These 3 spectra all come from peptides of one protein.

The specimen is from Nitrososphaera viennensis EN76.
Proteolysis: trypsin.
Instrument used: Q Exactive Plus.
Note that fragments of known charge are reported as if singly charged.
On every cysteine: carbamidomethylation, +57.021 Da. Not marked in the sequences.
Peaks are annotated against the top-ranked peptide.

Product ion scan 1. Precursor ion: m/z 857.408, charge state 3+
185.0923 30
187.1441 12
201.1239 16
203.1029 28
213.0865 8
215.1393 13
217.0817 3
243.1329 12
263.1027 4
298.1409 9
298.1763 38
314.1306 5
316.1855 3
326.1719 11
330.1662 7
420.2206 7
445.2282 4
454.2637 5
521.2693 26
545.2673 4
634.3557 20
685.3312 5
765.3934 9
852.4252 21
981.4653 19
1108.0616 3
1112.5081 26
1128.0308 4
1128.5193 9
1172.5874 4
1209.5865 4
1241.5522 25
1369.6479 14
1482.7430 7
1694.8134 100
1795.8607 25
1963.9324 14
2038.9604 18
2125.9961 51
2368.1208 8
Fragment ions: 420.22 [y4], 521.27 [y5], 634.36 [y6], 765.39 [y7], 852.43 [y8], 981.47 [y9], 1112.51 [y10], 1241.55 [y11], 1369.65 [y12], 685.33 [y12²⁺], 1482.74 [y13], 1694.81 [y15], 1795.86 [y16], 2038.96 [y18], 2126.00 [y19], 1128.03 [y20²⁺], 2368.12 [y21], 203.10 [b2], 316.19 [b3], 445.23 [b4], 1963.93 [y17-H2O], 185.09 [b2-H2O], 298.18 [b3-H2O], 187.14 [int TL-CO], 213.09 [int PD], 215.14 [int TL], 217.08 [int ES], 243.13 [int LE], 326.17 [int PDL], 330.17 [int LES], 454.26 [int PDLK]
Interpretation: TTLESGWTPDLKEMESMITSGTR
Posterior probability: 99%

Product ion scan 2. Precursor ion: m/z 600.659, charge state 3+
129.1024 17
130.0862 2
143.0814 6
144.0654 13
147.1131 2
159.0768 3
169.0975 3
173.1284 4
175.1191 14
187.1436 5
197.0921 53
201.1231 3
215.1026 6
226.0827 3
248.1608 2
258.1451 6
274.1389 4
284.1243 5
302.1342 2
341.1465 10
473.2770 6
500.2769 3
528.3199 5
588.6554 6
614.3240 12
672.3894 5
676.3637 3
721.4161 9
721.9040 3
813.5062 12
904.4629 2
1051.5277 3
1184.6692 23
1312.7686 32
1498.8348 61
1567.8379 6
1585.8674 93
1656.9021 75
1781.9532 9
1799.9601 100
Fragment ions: 175.12 [y1], 813.51 [y7], 528.32 [y9²⁺], 1184.67 [y10], 1312.77 [y11], 721.42 [y12²⁺], 1498.83 [y13], 1585.87 [y14], 1656.90 [y15], 144.07 [b1], 215.10 [b2], 302.13 [b3], 197.09 [b2-H2O], 284.12 [b3-H2O], 341.15 [b4-H2O], 274.14 [a3], 1799.96 [parent], 159.08 [int AS], 258.15 [int EK]
Interpretation: (ac)-TASGEKELEALRGQIR
Posterior probability: 99%

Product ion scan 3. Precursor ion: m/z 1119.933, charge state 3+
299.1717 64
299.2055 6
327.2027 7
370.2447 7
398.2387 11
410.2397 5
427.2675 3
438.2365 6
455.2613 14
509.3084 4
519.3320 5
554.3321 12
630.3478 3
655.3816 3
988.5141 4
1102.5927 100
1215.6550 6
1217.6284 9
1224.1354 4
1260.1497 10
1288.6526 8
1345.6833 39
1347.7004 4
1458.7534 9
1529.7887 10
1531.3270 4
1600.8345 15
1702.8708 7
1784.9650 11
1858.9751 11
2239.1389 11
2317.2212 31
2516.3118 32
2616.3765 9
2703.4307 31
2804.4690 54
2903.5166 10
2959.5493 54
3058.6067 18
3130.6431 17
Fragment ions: 519.33 [y4], 1102.59 [y10], 1217.63 [y11], 1288.65 [y12], 1345.68 [y13], 1458.75 [y14], 1529.79 [y15], 1600.83 [y16], 1784.97 [y18], 2317.22 [y23], 2616.38 [y26], 2703.43 [y27], 2804.47 [y28], 2903.52 [y29], 3130.64 [y32], 299.17 [b3], 398.24 [b4], 455.26 [b5], 554.33 [b6], 655.38 [b7], 988.51 [y9-NH3], 438.24 [b5-NH3], 1347.70 [b14-H2O], 2239.14 [b24-NH3], 370.24 [a4], 427.27 [a5], 327.20 [int AVGV]
Interpretation: VQAVGVTSVAEPVQHAALAALGADPSGNVELMKK
Posterior probability: 99%

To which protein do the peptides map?
Aminotransferase (aspC, A0A060HHE7).

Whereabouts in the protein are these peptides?
TASGEKELEALRGQIR (2-17), TTLESGWTPDLKEMESMITSGTR (227-249), VQAVGVTSVAEPVQHAALAALGADPSGNVELMKK (341-374).

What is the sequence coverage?
73 of its 464 residues (16%).